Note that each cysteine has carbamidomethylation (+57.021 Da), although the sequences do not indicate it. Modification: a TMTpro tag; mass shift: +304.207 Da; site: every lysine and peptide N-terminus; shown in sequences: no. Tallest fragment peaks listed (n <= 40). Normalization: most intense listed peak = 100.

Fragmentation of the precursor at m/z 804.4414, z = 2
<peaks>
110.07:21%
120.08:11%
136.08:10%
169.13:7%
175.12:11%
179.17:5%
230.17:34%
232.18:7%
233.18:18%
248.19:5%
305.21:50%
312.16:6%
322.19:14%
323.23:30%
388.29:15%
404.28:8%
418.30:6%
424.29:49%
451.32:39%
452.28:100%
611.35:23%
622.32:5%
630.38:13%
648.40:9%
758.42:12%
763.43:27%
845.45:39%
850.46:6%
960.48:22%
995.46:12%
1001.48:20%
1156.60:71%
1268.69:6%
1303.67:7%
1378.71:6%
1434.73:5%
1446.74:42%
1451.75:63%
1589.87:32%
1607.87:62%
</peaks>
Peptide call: FPVN(deam)SFCK
Confidence in the match: 99%
Modified residues: deamidation on N4
Molecular formula: C62[13C]14H116N12[15N]4O19S
Calculated monoisotopic mass: 1606.8674 Da
Explained intensity: 57%
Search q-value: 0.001
Protein: Lumican (LUM, A0A9F2WFY0)
Marked peaks:
120.08	immonium F
305.21	tag ion
312.16	int. PVN(deam)
424.29	a1
451.32	y1
452.28	b1
611.35	y2
648.40	b3
758.42	y3
763.43	b4
845.45	y4
850.46	b5
960.48	y5
1156.60	y7
1607.87	parent

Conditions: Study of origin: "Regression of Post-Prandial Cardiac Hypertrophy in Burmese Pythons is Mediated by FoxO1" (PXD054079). Sample source (organism): Python bivittatus. Recorded for this sample: material: heart ventricle tissue; mixed: pooled feeding timepoints (TMT multiplex). Digestion was done with trypsin. Mass spectrometer used: Q Exactive HF-X. Fragment peaks have been charge-reduced to 1+ wherever their charge could be determined.